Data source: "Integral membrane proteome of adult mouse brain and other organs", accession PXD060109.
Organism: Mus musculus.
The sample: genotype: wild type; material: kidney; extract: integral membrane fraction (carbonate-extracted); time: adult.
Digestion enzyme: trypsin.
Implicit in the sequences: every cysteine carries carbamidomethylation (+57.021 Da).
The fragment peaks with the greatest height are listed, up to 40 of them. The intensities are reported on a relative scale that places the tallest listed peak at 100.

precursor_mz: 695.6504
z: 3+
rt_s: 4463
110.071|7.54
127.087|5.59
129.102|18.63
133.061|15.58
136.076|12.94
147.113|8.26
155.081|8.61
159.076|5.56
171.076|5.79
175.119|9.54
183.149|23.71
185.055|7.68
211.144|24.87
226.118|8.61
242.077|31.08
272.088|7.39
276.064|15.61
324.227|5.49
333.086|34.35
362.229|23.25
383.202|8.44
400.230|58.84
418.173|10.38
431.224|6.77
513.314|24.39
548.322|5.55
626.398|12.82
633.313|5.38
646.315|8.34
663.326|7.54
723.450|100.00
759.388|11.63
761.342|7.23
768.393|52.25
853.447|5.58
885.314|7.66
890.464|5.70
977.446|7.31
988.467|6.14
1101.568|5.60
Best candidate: GPAGNDDEESSDSTPLLPGAR (confidence 0.90)
PTMs: none | Elemental formula: C84H133N25O37 | Precursor error: -0.0 ppm | Matched intensity: 50% | Bonds covered: 8 of 20 | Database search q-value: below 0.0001 | Protein: Sialin (Slc17a5, Q8BN82) | Protein's organism: Mus musculus | Measured neutral mass: 2083.929 Da | Order taken from the database: G1-P2, G4-E9, S10-T14, P18-A20
Assigned peaks: 723.450 y7+; 400.230 y4+; 211.144 internal-PL; 513.314 y5+; 183.149 internal-PL-CO; 362.229 y7++; 626.398 y6+; 175.119 y1+; 226.118 b3+; 155.081 b2+; 383.202 y4-NH3+; 885.314 b9+; 127.087 a2+; 324.227 internal-PLL